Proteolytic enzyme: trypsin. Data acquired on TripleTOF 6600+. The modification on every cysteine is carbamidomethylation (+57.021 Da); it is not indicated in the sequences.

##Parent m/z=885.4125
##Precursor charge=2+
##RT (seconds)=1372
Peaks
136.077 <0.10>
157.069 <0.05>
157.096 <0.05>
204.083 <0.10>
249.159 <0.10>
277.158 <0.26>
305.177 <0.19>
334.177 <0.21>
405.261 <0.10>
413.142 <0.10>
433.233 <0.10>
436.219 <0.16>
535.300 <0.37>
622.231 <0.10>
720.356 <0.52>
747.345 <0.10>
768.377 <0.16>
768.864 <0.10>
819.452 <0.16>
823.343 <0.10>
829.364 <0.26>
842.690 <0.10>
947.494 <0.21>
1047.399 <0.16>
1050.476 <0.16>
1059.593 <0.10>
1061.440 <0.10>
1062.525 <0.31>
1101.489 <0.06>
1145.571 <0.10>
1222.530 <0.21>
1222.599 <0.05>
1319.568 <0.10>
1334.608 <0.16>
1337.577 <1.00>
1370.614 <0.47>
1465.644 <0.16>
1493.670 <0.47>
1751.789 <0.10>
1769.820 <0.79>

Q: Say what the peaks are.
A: y(3) 305.177, y(4) 436.219, y(5) 535.300, y(8) 819.452, y(9) 947.494, y(10) 1062.525, y(12) 1337.577, y(14) 1493.670, y(14)²⁺ 747.345, b(2) 277.158, b(3) 334.177, b(7) 823.343, b(9) 1050.476, b(12) 1334.608, b(13) 1465.644, y(12)-H2O 1319.568, a(2) 249.159, precursor 1769.820, int. GV 157.096, Imm-Y 136.077

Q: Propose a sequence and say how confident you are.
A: LYGVDCDQVNAVMSAK [99%]

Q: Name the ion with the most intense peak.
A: The peak at m/z 1337.577 comes from y(12), that is, the last 12 residues (DCDQVNAVMSAK), charge 1+.

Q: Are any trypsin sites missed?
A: Missed sites: 0.

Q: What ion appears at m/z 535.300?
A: m/z 535.300 is labelled y(5), which refers to the last 5 residues (VMSAK), charge 1+.